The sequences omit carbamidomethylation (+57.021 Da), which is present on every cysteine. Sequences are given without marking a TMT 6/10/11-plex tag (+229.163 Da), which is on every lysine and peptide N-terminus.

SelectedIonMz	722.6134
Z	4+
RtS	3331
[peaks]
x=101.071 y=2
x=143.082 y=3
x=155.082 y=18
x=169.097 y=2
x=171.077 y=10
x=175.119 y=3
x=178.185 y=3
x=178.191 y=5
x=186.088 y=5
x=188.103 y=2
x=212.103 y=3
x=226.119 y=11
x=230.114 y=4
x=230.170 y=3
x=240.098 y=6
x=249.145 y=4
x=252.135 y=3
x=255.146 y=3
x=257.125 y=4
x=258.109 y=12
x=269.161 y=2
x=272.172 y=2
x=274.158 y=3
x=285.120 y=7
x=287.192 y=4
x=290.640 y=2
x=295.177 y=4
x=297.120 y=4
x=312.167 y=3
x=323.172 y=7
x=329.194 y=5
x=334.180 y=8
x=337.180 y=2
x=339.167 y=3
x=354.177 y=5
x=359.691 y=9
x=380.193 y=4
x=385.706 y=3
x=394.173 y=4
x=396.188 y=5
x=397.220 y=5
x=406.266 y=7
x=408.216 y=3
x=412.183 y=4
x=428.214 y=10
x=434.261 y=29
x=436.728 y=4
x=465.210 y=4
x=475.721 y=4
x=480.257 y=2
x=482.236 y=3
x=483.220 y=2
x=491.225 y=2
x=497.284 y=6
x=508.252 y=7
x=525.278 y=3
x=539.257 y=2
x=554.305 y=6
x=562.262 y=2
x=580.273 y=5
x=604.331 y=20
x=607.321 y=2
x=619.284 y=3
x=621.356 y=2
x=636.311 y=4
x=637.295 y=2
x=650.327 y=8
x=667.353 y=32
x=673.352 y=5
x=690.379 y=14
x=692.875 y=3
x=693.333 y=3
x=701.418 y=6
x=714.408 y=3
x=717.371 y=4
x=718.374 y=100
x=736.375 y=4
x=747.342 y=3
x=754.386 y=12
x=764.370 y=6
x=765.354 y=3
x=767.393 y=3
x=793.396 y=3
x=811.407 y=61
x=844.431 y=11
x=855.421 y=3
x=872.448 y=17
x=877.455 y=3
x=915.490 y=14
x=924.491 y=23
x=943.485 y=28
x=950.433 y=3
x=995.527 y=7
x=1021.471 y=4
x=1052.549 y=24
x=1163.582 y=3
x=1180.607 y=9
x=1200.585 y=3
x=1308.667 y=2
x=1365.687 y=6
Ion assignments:
y1	175.119
y2	272.172
y3	329.194
y5	497.284
y5^2+	249.145
y6	554.305
y7	667.353
y7^2+	334.180
y8	754.386
y9	811.407
y10	924.491
y11	995.527
y12	1052.549
y13	1180.607
y14	1308.667
y15	1365.687
y17^2+	767.393
y19^2+	844.431
b1	287.192
b2	434.261
b4	604.331
b5	718.374
b7	872.448
b8	943.485
b11	1200.585
y2-17	255.146
y3-17	312.167
y5-17	480.257
y7-17	650.327
y8-18	736.375
y9-18	793.396
y13-17	1163.582
b7-17	855.421
a2	406.266
a5	690.379
a8	915.490
int(P[Oxidation]G-28)	143.082
int(PG)	155.082
int(PA)	169.097
int(P[Oxidation]G)	171.077
int(GQ)	186.088
int(NP)	212.103
int(PGA)	226.119
int(P[Oxidation]GS-18)	240.098
int(PGP)	252.135
int(QQ)	257.125
int(P[Oxidation]GS)	258.109
int(P[Oxidation]GN)	285.120
int(PGPA)	323.172
int(PGAP[Oxidation])	339.167
int(PAGQ)	354.177
int(PGPAG)	380.193
int(PGAP[Oxidation]G)	396.188
int(P[Oxidation]GSPG)	412.183
int(PAGQQ)	482.236
int(PGAP[Oxidation]GS)	483.220
int(PGPAGQ)	508.252
int(PAGQQG)	539.257
imm(Q)	101.071
intact tag	230.170
Suggested sequence: GFP[Oxidation]GNPGAP[Oxidation]GSPGPAGQQGAIGSP[Oxidation]GPAGPR
Conf.: 0.75
Also possible: something unlisted - 0.25
Observed mass: 2886.424 Da

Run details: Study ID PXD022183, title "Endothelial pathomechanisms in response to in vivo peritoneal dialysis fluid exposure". The biological material was derived from Homo sapiens. The protease used was trypsin. Acquisition details: instrument Q Exactive, fragmentation HCD.